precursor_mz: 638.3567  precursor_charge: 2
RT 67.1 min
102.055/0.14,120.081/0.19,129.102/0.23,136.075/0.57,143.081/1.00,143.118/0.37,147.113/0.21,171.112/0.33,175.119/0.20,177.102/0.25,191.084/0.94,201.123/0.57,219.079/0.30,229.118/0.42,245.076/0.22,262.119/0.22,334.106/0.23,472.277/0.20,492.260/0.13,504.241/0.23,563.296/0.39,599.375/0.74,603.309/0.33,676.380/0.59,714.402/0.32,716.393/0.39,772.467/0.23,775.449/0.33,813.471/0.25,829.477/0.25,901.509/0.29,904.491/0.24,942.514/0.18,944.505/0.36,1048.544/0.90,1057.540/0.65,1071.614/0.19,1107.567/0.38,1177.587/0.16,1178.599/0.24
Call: GFGLENLELKR (confidence 90%)
Elemental formula: C57H94N16O17
Calculated mass: 1274.6983 Da
Precursor mass error: +0.4 ppm
Intensity explained: 13%
Backbone bonds with an ion: 5 of 10
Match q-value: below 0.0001
From protein: Dihydrolipoyl dehydrogenase (lpdA, A0AAQ0LLI9)
Residues: 275-285
Organism: Bacteroides intestinalis
Neutral mass: 1274.699 Da
Explained peaks: {"y1": 175.119, "y6": 772.467, "y7": 901.509, "y9": 1071.614, "b3": 262.119, "b5": 504.241, "a2": 177.102, "imm(E)": 102.055, "imm(F)": 120.081}
Probably co-isolated: SMDEVDPELIK [z=2] - y1 147.113, b2 219.079, b3 334.106, y5 599.375, y6 714.402, y7 813.471, y8 942.514, y9 1057.540

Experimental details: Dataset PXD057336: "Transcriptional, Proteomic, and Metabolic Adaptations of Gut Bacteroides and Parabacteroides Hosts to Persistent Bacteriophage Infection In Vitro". Digestion was done with trypsin. Mass spectrometer: Orbitrap Exploris 480. Fragmentation method: HCD.